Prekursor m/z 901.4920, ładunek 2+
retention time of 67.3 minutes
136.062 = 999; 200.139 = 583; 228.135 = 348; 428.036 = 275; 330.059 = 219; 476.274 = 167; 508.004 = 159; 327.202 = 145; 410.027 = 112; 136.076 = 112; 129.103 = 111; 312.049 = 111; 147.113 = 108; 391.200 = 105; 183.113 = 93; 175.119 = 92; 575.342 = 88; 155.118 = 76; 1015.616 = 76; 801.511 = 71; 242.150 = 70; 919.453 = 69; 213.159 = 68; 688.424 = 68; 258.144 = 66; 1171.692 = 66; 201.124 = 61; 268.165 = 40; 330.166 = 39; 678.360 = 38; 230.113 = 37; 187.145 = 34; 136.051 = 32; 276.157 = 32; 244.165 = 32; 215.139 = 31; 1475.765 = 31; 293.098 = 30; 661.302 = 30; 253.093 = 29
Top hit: NIVGSC(cam)GVDVLLVSLEK (prob. 99%)
Elemental formula: C78H136N20O26S
Bond coverage: 10 of 16
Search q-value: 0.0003
Neutral mass: 1800.969 Da
Peak annotations:
136.062 = 999 <none>; 200.139 = 583 <a2>; 228.135 = 348 <b2>; 428.036 = 275 <none>; 330.059 = 219 <none>; 476.274 = 167 <y4>; 508.004 = 159 <none>; 327.202 = 145 <b3>; 410.027 = 112 <none>; 136.076 = 112 <none>; 129.103 = 111 <y1-H2O>; 312.049 = 111 <none>; 147.113 = 108 <y1>; 391.200 = 105 <none>; 183.113 = 93 <none>; 175.119 = 92 <none>; 575.342 = 88 <y5>; 155.118 = 76 <none>; 1015.616 = 76 <y9>; 801.511 = 71 <y7>; 242.150 = 70 <none>; 919.453 = 69 <none>; 213.159 = 68 <none>; 688.424 = 68 <y6>; 258.144 = 66 <y2-H2O>; 1171.692 = 66 <y11>; 201.124 = 61 <none>; 268.165 = 40 <none>; 330.166 = 39 <int(SLE)>; 678.360 = 38 <none>; 230.113 = 37 <none>; 187.145 = 34 <none>; 136.051 = 32 <none>; 276.157 = 32 <y2>; 244.165 = 32 <none>; 215.139 = 31 <none>; 1475.765 = 31 <y14>; 293.098 = 30 <none>; 661.302 = 30 <none>; 253.093 = 29 <none>

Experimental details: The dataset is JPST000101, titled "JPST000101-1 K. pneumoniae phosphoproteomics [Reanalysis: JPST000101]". The sample comes from Klebsiella pneumoniae. Conditions of this sample: extract: phosphopeptide enrichment. Cleaved with trypsin. MS/MS acquired on TripleTOF 5600.